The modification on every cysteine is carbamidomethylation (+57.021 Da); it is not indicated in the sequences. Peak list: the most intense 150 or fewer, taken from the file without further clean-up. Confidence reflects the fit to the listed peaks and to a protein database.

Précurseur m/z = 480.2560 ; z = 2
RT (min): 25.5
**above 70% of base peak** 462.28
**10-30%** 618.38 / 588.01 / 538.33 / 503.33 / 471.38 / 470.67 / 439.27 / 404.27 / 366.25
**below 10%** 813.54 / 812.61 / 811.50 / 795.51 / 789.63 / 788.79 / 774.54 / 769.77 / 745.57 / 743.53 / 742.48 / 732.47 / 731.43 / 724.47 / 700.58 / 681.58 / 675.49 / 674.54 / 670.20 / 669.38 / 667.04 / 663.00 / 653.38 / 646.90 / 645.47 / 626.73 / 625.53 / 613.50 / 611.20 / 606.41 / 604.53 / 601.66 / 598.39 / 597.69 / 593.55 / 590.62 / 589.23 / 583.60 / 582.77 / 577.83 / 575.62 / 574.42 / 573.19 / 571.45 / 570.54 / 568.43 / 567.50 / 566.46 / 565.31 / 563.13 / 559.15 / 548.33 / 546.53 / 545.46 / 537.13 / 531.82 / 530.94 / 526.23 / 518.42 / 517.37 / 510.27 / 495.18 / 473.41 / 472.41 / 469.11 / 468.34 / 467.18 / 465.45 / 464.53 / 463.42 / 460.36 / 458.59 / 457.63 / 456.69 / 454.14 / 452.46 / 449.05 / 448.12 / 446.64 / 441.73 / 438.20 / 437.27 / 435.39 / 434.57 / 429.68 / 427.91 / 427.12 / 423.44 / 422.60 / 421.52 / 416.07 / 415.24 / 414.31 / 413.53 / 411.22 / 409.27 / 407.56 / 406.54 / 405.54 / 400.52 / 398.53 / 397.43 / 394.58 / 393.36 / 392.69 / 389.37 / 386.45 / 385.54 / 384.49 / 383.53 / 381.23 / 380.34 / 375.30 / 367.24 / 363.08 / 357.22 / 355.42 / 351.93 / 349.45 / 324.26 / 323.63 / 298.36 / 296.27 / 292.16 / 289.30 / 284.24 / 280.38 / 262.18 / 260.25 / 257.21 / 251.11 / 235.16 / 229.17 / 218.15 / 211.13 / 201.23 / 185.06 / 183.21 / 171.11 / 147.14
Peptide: EVLDVDAAK, probability 0.99
Modified residues: none; Elemental formula: C41H70N10O16; Error: +0.3 ppm; Matched intensity: 33%; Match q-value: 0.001; Protein: Pyruvate kinase (pyk, P80885); Neutral mass: 958.497 Da; Cleavage: one end was not made by the enzyme; Residues whose order the peaks leave open: E1-V2, D6-A7, A8-K9
Labelled peaks: 404.27 is y4 | 503.33 is y5 | 618.38 is y6 | 731.43 is y7 | 366.25 is y7++ | 229.17 is b2 | 742.48 is b7 | 324.26 is b3-H2O | 439.27 is b4-H2O | 538.33 is b5-H2O | 724.47 is b7-H2O | 795.51 is b8-H2O | 471.38 is p-H2O++ | 732.47 is y7 iso1 | 743.53 is b7 iso1

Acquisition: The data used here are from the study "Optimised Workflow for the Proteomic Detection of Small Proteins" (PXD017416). organism=Bacillus subtilis subsp. subtilis str. 168. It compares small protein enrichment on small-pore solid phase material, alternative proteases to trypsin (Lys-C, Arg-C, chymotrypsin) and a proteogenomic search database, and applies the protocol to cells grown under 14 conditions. Peptides were generated by digestion with trypsin. Precursor fragmentation: CID. MS2 resolution: low (0.5 m/z tolerance).